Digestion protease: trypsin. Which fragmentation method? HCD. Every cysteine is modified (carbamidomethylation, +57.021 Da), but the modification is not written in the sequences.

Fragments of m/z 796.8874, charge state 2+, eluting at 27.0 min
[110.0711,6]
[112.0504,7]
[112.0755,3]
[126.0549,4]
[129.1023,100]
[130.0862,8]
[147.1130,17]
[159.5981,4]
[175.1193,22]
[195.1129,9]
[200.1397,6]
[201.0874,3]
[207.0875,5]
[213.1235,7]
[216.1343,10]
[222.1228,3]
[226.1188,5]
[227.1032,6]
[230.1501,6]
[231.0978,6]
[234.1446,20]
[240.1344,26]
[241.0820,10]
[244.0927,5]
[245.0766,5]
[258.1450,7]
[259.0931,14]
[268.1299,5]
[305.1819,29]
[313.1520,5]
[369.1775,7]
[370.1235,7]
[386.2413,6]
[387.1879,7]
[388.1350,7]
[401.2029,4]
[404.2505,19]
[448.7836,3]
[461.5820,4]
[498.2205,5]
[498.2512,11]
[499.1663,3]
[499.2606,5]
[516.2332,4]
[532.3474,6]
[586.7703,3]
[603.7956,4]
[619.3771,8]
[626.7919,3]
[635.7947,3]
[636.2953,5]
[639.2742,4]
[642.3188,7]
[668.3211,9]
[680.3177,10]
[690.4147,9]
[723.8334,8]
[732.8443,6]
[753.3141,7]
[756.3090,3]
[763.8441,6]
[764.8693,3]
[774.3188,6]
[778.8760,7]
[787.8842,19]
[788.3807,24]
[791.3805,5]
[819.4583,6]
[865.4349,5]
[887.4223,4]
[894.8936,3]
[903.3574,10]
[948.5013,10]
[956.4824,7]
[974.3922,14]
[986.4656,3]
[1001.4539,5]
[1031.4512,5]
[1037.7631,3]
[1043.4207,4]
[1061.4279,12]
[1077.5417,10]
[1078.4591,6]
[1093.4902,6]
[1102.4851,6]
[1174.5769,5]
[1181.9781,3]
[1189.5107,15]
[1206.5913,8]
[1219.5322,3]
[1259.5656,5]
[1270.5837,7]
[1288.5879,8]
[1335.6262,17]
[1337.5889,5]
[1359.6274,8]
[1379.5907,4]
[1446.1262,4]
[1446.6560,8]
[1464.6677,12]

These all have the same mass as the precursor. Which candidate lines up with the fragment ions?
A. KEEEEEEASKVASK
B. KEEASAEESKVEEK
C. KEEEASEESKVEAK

A, namely KEEEEEEASKVASK.

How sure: very strong
Fragment ions:
- y1-H2O, 129.10
- y1-NH3, 130.09
- y1, 147.11
- internal-EA, 201.09
- y2-H2O, 216.13
- a2, 230.15
- internal-EE-CO, 231.10
- y2, 234.14
- b2-H2O, 240.13
- internal-EE-H2O, 241.08
- b2, 258.15
- internal-EE, 259.09
- y3, 305.18
- b3-H2O, 369.18
- internal-EEE-H2O, 370.12
- y4-H2O, 386.24
- b3, 387.19
- internal-EEE, 388.14
- y4, 404.25
- b4-H2O, 498.22
- b4, 516.23
- y5, 532.35
- y11²⁺, 603.80
- y6, 619.38
- b11-H2O²⁺, 635.79
- b11-H2O²⁺ iso1, 636.30
- y12²⁺, 668.32
- b12²⁺, 680.32
- y7, 690.41
- b13²⁺, 723.83
- y13²⁺, 732.84
- b6-H2O, 756.31
- b6, 774.32
- parent-H2O²⁺, 787.88
- parent-NH3²⁺, 788.38
- y8, 819.46
- b7, 903.36
- y9, 948.50
- b8, 974.39
- b9-H2O, 1043.42
- b9, 1061.43
- y10, 1077.54
- y11, 1206.59
- b11-H2O, 1270.58
- b11, 1288.59
- y12, 1335.63
- b12, 1359.63
- b13, 1446.66
- y13, 1464.67